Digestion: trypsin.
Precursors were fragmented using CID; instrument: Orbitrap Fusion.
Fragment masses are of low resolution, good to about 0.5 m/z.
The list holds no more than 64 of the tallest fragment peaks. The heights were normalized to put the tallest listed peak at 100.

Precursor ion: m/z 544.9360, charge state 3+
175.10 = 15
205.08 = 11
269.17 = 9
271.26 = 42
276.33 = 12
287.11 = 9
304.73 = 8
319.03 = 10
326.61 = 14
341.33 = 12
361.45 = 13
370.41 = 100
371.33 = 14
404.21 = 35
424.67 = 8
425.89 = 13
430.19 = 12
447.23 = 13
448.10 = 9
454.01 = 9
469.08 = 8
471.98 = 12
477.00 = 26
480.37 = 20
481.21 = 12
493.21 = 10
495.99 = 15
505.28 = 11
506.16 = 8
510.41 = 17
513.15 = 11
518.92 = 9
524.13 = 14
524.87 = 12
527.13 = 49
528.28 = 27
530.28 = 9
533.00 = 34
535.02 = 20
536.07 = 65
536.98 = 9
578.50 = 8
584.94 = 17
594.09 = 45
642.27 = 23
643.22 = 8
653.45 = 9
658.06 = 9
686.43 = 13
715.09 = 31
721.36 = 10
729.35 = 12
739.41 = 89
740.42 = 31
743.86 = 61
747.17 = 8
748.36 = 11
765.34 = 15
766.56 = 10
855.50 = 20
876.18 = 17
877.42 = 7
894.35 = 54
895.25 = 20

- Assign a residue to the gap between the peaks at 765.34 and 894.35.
  Delta = 129.01; match: glutamate (E) (residue mass 129.04).

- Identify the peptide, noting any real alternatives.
  FGGGKSSGSEPTHQTR 99%

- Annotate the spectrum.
  175.10 (y1+) | 205.08 (b2+) | 271.26 (y4++) | 319.03 (b4+) | 370.41 (y6++) | 404.21 (y3+) | 430.19 (b5-NH3+) | 447.23 (b5+) | 594.09 (y11++) | 642.27 (y5+) | 643.22 (y5+ M+1) | 658.06 (y12++) | 686.43 (y13++) | 715.09 (y14++) | 739.41 (y6+) | 740.42 (y6+ M+1) | 765.34 (b9+) | 894.35 (b10+) | 895.25 (b10+ M+1)